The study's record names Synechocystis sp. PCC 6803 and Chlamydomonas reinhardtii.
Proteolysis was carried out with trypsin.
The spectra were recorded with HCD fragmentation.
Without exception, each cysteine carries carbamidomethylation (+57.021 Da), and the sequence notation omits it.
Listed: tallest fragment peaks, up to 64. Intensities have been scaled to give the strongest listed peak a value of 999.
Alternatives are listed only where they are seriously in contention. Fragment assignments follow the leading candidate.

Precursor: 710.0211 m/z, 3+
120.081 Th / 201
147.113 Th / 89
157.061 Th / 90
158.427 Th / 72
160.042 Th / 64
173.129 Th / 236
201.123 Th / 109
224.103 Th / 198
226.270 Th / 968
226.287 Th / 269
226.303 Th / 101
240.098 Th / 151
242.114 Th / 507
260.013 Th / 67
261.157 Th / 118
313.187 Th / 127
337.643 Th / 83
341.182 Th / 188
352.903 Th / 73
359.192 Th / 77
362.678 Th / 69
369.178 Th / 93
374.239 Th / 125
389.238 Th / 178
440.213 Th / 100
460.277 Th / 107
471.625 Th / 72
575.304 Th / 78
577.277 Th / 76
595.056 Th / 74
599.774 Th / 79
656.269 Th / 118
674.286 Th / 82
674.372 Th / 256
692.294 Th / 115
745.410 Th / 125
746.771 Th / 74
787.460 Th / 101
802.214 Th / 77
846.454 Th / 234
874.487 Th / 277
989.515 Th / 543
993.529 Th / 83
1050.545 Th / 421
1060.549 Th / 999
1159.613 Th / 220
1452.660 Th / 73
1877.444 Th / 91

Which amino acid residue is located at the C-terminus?
Lysine, written K.

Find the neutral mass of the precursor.
Applying (m/z − 1.00728) × 3 yields 2127.041 Da.

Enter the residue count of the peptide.
Residues: 19.

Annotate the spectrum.
147.113: y1 | 261.157: y2 | 374.239: y3 | 745.410: y6 | 846.454: y7 | 993.529: y8 | 1050.545: y9 | 575.304: y10++ | 692.294: b6 | 240.098: b2-H2O | 440.213: b4-H2O | 674.286: b6-H2O | 120.081: immonium F

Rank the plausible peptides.
EQVTSM(ox)LSSVGFTEELLNK - 0.99

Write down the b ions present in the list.
b6.

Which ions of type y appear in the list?
y1, y2, y3, y6, y7, y8, y9 and y10.